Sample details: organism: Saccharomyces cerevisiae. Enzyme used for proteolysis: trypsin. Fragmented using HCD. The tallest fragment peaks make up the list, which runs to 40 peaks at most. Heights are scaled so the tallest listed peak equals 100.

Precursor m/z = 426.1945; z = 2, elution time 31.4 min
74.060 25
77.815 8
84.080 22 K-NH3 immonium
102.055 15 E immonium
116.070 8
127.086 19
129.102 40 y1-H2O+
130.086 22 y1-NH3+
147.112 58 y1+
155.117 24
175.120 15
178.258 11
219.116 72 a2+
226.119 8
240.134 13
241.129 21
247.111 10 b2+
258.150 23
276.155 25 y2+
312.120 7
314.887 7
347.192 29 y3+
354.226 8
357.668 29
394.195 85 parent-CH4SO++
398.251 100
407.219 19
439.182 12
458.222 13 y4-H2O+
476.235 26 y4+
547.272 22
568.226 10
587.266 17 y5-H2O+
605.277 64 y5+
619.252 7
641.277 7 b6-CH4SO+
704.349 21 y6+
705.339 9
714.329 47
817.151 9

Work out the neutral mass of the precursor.
850.374 Da; that is (m/z − 1.00728) times 2.

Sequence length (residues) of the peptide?
The peptide has 7 residues.

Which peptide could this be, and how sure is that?
M[Oxidation]VEEAEK (0.99)

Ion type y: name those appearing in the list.
y1, y2, y3, y4, y5 and y6.

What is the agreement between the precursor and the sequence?
By calculation the m/z is 426.1944, which means an error of +0.2 ppm.

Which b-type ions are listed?
b2.

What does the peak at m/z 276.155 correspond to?
m/z 276.155 corresponds to y2+, i.e. the last 2 residues (EK), charge 1+.